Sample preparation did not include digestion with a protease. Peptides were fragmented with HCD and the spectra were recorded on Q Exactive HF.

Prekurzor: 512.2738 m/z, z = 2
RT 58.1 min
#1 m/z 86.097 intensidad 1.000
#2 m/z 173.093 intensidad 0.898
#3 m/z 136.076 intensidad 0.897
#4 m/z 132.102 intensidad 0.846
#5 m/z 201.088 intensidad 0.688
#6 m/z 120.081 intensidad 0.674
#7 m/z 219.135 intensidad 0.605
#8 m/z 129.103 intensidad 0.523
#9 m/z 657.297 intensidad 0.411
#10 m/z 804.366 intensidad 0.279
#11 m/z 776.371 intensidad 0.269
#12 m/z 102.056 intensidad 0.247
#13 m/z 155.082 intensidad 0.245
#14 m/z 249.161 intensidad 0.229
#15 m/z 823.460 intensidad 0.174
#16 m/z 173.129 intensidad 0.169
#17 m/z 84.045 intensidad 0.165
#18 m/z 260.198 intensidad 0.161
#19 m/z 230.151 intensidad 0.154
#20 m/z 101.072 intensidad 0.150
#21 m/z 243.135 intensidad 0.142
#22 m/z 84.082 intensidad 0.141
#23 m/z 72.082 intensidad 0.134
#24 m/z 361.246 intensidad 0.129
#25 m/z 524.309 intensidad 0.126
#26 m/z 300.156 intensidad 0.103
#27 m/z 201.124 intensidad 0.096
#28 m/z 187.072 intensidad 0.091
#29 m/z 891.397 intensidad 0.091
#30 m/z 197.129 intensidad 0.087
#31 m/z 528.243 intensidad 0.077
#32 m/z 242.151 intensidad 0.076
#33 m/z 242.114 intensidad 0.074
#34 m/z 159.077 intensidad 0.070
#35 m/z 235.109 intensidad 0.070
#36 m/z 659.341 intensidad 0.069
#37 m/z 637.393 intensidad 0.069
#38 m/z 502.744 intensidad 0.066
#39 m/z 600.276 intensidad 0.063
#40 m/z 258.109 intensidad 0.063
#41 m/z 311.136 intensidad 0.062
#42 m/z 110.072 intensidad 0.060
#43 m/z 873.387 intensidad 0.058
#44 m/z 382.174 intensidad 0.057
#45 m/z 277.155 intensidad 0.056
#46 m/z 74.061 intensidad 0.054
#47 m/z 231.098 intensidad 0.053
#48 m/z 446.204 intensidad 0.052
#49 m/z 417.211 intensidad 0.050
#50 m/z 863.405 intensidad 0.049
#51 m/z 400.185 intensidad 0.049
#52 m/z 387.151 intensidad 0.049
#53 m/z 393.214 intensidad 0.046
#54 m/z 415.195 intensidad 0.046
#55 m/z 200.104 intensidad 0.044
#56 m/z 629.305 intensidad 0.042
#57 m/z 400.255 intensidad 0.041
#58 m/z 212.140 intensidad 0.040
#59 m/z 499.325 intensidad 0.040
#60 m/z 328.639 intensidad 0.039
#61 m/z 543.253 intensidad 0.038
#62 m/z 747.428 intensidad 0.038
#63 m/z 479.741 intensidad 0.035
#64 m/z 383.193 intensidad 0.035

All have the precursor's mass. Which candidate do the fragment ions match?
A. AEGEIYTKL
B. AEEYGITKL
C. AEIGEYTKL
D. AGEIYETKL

A, which is AEGEIYTKL.

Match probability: 99%
Interpreted peaks:
ion	m/z
y1	132.102
y2	260.198
y3	361.246
y4	524.309
y5	637.393
y7	823.460
b2	201.088
b3	258.109
b4	387.151
a2	173.093
EG-CO internal	159.077
EG internal	187.072
TK-H2O internal	212.140
TK internal	230.151
EI internal	243.135
IY-CO internal	249.161
IY internal	277.155
GEI internal	300.156
YTK internal	393.214
imm. T	74.061
imm. E-H2O	84.045
imm. K-NH3	84.082
imm. L/I	86.097
imm. E	102.056
imm. Y	136.076
Probably mixed in: REEAGGGFSL, charge 2, m/z 511.75; its peaks: y2 219.135, b3 415.195, b5 543.253, b6 600.276, b7 657.297, b8 804.366, b9 891.397